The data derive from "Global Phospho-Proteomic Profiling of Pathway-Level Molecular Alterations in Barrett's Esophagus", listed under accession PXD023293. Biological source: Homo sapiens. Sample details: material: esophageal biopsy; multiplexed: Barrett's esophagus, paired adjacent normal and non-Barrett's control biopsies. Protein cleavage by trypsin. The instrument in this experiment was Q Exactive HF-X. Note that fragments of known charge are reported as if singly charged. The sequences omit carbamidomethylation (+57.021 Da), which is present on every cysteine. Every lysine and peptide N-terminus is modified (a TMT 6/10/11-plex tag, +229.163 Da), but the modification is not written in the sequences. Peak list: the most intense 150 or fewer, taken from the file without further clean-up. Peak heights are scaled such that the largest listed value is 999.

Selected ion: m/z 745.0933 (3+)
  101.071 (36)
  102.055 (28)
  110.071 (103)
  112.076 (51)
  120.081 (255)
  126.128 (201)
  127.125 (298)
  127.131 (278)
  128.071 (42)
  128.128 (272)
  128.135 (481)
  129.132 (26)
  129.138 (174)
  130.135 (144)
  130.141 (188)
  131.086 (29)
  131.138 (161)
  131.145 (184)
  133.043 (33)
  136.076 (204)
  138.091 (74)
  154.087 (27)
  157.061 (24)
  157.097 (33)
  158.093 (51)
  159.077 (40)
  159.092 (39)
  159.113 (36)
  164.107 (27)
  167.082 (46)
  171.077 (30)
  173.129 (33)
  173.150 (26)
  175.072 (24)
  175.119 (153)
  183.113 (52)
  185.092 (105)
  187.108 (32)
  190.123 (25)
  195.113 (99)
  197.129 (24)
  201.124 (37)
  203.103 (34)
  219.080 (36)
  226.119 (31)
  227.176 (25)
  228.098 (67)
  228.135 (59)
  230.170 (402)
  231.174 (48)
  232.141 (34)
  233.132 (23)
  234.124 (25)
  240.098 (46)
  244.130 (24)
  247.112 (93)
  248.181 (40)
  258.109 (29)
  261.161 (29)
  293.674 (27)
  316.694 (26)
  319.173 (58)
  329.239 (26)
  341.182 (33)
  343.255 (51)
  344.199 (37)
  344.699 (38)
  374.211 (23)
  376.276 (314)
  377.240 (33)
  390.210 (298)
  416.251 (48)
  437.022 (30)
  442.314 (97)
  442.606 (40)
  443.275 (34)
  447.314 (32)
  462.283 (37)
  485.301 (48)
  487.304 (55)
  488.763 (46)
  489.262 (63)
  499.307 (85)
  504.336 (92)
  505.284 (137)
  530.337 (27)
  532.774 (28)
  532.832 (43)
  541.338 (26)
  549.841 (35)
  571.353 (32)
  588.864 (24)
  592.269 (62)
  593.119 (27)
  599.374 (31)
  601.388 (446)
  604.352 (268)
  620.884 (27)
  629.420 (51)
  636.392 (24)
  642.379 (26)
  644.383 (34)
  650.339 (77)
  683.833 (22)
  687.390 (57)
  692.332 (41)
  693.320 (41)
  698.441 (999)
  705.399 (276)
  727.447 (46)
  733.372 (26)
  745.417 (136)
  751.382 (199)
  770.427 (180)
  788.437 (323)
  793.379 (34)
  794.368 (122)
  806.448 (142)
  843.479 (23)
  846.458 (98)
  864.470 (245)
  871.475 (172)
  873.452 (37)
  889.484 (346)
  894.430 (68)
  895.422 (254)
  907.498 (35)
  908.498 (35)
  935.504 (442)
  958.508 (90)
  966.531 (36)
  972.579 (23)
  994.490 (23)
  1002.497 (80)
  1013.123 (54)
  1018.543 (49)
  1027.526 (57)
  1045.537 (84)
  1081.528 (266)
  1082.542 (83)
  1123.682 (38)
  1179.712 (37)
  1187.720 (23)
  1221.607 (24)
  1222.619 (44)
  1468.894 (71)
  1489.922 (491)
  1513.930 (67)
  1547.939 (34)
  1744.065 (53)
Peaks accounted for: 376.276 y1 +K | 504.336 y2 +Q | 601.388 y3 +P | 698.441 y4 +P | 377.240 b1 +F | 650.339 b4 +TGD | 751.382 b5 +T | 864.470 b6 +L | 935.504 b7 +A | 487.304 y2-NH3 | 733.372 b5-H2O | 846.458 b6-H2O | 1018.543 b8-CH4SO | 374.211 internal-M(+15.99)LL | 101.071 immonium Q | 120.081 immonium F | 230.170 tag ion | 126.128 tag reporter | 127.125 tag reporter | 127.131 tag reporter | 128.128 tag reporter | 128.135 tag reporter | 129.132 tag reporter | 129.138 tag reporter | 130.135 tag reporter | 130.141 tag reporter | 131.138 tag reporter | 131.145 tag reporter | 231.174 tag ion iso1
Top candidate: FTGDTLAM(+15.99)LLNIPPQK
Conf.: 99%
Other possibilities: none found
Molecular formula: C96[13C]8H171N21[15N]2O28S
Calculated monoisotopic mass: 2232.2594 Da
Share of listed intensity explained: 43%
Bonds covered: 9 of 15
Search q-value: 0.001
From protein: Liprin-beta-2 (PPFIBP2, Q8ND30)
Residues: 755-770
Taxon: Homo sapiens
Precursor neutral mass: 2232.258 Da